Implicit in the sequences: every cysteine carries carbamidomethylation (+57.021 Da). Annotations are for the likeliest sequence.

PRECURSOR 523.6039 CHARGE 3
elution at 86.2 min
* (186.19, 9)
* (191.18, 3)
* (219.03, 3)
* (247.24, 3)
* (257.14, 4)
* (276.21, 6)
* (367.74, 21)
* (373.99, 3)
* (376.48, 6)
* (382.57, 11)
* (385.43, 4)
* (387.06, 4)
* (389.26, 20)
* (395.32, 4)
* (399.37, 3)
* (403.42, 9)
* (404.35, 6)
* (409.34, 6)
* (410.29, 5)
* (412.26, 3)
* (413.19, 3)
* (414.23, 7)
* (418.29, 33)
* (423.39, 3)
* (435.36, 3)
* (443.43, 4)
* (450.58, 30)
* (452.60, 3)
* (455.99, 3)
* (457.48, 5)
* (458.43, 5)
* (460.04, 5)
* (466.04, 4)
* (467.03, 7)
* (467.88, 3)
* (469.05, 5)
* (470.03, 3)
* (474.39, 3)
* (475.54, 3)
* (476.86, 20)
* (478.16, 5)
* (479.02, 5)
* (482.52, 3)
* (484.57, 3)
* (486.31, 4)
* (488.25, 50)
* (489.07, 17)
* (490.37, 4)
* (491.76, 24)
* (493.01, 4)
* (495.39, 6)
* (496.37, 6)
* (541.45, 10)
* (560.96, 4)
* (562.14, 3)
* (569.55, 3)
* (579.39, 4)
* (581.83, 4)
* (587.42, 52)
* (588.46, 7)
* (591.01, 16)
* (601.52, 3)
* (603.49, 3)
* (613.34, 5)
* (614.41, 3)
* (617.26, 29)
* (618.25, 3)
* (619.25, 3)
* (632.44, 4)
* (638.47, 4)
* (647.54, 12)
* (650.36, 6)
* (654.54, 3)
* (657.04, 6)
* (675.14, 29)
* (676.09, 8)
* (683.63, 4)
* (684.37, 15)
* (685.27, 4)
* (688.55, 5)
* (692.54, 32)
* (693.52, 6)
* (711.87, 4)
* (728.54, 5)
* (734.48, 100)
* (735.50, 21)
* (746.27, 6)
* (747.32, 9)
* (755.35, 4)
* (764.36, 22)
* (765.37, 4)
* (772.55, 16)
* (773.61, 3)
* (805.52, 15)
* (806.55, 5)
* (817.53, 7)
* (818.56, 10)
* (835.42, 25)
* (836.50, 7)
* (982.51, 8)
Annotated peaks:
186.19,b2
257.14,b3
276.21,y2
367.74,y6²⁺
382.57,b8²⁺
389.26,y3
403.42,y7²⁺
414.23,b5-NH3
418.29,b9²⁺
476.86,y8²⁺
488.25,y4
489.07,y4 13C
491.76,b10²⁺
541.45,b11²⁺
587.42,y5
588.46,y5 13C
591.01,b12²⁺
613.34,y11²⁺
617.26,b7
618.25,b7 13C
647.54,b13²⁺
692.54,y13²⁺
734.48,y6
735.50,y6 13C
747.32,b8-NH3
764.36,b8
765.37,b8 13C
805.52,y7
806.55,y7 13C
835.42,b9
836.50,b9 13C
982.51,b10
Best candidate: NAASSADFAFVVIEK
Confidence in the match: 0.99
Elemental formula: C71H109N17O23 | Calculated monoisotopic mass: 1567.7882 Da | Share of listed intensity explained: 63% | Backbone bonds with an ion: 10 of 14 | Stretches of unproven order: N1-A2, S5-D7, E14-K15

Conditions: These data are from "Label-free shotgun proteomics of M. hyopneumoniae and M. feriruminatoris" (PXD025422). The study's record names Mesomycoplasma hyopneumoniae 232 and Mycoplasma feriruminatoris. Whole-proteome label-free shotgun comparison of a slow-growing mycoplasma (M. hyopneumoniae) and a fast-growing one (M. feriruminatoris) to study proteome features linked to growth rate. Cells of each species were grown in their own medium, lysed with urea or SDS buffer, with two biological replicates per condition and species. Sample details: strain: 232; material: cells; medium: Hayflick medium without glucose with 0.5% sodium pyruvate; time: 48 h growth. Proteins were cut into peptides with trypsin. Fragment spectra were generated by CID and measured on LTQ Orbitrap Velos. Fragment masses are of low resolution, good to about 0.5 m/z.